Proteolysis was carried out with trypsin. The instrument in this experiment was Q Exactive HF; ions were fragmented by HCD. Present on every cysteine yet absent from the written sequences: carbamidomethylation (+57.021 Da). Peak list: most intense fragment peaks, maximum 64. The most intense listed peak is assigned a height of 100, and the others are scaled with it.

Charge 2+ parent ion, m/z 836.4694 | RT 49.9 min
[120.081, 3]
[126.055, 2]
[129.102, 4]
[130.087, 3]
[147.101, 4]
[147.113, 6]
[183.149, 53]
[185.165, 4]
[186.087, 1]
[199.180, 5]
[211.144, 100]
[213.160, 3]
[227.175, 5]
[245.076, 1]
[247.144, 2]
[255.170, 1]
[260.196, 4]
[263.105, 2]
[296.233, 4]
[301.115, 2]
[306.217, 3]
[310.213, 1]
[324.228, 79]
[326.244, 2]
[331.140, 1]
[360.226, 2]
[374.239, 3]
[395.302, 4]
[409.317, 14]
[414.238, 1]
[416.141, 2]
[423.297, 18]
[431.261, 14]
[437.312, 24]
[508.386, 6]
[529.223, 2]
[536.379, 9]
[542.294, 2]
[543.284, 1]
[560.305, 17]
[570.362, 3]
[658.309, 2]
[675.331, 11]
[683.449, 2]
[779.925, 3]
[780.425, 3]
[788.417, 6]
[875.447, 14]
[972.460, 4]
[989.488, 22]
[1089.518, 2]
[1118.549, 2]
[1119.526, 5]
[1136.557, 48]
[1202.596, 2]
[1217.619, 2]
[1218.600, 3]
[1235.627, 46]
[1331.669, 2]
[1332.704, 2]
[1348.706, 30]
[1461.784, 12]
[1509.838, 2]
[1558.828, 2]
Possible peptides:
1) LPIIVFNSLDEGNLK (prob. 99%)
Mods: none
Error: -0.0 ppm
Explained intensity: 95%
Bonds covered: 14 of 14
Neutral mass: 1670.924 Da
Stretches of unproven order: none
Peak assignments:
b2	211.144
b3	324.228
a2	183.149
y10	1136.557
y11	1235.627
y12	1348.706
b4	437.312
y9	989.488
PIIV internal	423.297
y5	560.305
a4	409.317
y4	431.261
y8	875.447
y13	1461.784
y6	675.331
b5	536.379
a5	508.386
y1	147.113
y7	788.417
II internal	227.175
II-CO internal	199.180
y10-NH3	1119.526
a3	296.233
y1-H2O	129.102
y2	260.196
IV-CO internal	185.165
y9-NH3	972.460
IV internal	213.160
PIIVF internal	570.362
imm F	120.081
y14++ isotope	780.425
y14++	779.925
y1-NH3	130.087
y11-NH3	1218.600
b3-H2O	306.217
y3	374.239
IIV internal	326.244
y5-H2O	542.294
y11-H2O	1217.619
b6	683.449
EGN internal	301.115
IVF internal	360.226
y10-H2O	1118.549
DEGN internal	416.141
y6-NH3	658.309
VF internal	247.144
y4-NH3	414.238
DE internal	245.076